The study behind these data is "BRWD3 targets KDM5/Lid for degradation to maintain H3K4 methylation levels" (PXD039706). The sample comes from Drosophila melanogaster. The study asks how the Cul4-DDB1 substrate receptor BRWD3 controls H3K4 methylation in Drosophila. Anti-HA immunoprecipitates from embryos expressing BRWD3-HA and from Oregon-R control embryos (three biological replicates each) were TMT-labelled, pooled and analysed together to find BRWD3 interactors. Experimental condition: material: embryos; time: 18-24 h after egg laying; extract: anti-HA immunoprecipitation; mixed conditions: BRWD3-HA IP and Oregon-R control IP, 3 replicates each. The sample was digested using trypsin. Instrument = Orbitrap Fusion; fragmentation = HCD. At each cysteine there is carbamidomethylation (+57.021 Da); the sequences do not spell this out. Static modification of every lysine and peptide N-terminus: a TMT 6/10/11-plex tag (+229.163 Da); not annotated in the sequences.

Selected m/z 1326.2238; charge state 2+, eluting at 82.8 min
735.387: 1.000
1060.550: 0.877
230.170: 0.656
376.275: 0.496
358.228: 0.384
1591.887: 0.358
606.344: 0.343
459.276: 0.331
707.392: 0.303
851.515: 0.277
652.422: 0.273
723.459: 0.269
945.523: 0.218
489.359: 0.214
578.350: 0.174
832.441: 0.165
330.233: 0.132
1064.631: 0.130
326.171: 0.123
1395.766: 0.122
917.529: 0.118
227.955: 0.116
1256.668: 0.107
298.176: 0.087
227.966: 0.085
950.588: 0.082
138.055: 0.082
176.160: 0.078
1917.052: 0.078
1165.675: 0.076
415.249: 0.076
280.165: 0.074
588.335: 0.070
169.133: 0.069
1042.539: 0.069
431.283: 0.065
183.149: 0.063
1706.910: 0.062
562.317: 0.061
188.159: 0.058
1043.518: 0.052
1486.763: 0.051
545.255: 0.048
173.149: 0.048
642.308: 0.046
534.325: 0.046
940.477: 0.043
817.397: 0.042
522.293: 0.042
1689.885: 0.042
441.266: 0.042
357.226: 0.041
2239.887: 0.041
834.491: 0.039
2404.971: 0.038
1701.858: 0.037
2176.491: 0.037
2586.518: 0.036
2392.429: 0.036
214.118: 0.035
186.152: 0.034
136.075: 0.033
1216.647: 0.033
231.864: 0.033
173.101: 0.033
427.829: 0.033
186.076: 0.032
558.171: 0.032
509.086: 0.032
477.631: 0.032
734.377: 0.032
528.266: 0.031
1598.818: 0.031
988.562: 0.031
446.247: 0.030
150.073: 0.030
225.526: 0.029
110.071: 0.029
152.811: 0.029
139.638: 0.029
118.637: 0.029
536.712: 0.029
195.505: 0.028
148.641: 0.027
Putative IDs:
  QTFEPIDPVTETNVQAYLK - 99%
Modified residues: only the fixed ones | Matched intensity: 82% | Bond coverage: 16 of 18 | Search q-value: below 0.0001 | Protein: Nuclear pore complex protein Nup93-1 (Nup93-1, Q9XZ06)
Peak assignments: y1 376.275 | y2 489.359 | y3 652.422 | y4 723.459 | y5 851.515 | y6 950.588 | y7 1064.631 | y8 1165.675 | y10 1395.766 | y12 1591.887 | y13 1706.910 | y15 1917.052 | b1 358.228 | b2 459.276 | b3 606.344 | b4 735.387 | b5 832.441 | b6 945.523 | b7 1060.550 | b9 1256.668 | b11 1486.763 | b13 1701.858 | y5-NH3 834.491 | y13-NH3 1689.885 | b2-H2O 441.266 | b3-H2O 588.335 | b7-H2O 1042.539 | b7-NH3 1043.518 | a1 330.233 | a2 431.283 | a3 578.350 | a4 707.392 | a6 917.529 | internal NV 214.118 | internal PVT-H2O 280.165 | internal PVT 298.176 | internal PID 326.171 | internal PIDPV 522.293 | internal PVTET 528.266 | internal PVTETN 642.308 | imm Y 136.075 | cleaved tag 230.170